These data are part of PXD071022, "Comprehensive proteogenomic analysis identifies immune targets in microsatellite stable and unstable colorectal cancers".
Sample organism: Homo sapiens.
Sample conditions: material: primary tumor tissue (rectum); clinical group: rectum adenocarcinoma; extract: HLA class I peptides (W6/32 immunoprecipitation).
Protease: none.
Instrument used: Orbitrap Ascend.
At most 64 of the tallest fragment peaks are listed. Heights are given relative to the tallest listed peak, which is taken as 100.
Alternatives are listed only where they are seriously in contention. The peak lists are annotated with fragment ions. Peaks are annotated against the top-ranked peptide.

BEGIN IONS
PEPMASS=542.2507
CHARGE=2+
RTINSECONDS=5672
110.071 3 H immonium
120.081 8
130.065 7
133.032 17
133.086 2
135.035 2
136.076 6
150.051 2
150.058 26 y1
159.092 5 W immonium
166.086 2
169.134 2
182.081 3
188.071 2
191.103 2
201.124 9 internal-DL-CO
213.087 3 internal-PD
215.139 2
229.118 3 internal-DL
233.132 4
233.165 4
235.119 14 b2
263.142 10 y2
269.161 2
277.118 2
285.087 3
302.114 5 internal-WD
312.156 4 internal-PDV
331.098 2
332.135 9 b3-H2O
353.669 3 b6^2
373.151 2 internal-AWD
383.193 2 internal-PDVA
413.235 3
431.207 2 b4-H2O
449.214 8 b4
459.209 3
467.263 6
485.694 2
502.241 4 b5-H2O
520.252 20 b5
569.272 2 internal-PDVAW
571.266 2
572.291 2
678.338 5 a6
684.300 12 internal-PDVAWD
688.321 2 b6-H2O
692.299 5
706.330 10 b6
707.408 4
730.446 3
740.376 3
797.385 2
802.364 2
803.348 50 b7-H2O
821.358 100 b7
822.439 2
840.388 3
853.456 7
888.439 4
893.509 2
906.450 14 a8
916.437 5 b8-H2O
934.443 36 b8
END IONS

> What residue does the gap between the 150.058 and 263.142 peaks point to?
The observed gap, 113.084, agrees with the residue mass of leucine or isoleucine (L/I), 113.084.

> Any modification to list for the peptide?
No modifications to list.

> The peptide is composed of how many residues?
Number of residues: 9.

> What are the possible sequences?
HPDVAWDLM 0.99

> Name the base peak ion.
The peak at m/z 821.358 comes from b7, that is, the first 7 residues (HPDVAWD), charge 1+.

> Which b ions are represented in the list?
b2, b4, b5, b6, b7 and b8.

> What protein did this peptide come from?
Rho guanine nucleotide exchange factor 40 (ARHGEF40, Q8TER5), residues 523 to 531.

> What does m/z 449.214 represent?
It is b4 at m/z 449.214: the first 4 residues (HPDV), charge 1+.